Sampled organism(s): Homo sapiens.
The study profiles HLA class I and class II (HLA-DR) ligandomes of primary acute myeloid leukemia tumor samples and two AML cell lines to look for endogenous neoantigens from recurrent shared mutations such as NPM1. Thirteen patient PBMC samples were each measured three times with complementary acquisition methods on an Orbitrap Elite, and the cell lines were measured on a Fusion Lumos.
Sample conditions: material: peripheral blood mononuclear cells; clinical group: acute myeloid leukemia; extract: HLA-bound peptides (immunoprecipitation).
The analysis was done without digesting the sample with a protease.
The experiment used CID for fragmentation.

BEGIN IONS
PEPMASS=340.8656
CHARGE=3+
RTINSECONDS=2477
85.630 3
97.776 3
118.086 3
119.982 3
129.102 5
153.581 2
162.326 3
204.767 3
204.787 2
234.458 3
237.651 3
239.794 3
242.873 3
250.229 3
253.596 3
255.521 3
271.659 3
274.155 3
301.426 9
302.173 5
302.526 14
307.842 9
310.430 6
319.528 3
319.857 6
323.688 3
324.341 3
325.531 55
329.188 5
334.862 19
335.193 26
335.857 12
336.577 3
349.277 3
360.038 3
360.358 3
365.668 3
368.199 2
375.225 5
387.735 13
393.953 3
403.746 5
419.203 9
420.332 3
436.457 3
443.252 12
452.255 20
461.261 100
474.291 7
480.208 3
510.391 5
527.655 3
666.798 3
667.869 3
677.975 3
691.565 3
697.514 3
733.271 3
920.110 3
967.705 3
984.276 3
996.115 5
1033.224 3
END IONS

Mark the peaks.
118.086  y1
237.651  y4^2
274.155  b4^2
302.526  y7^3
323.688  b5^2
334.862  precursor-H2O^3
335.193  precursor-NH3^3
375.225  y3
387.735  b6^2
419.203  b3
443.252  b7-H2O^2
452.255  b7^2
474.291  y4

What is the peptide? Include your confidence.
DRFKVKEV 0.99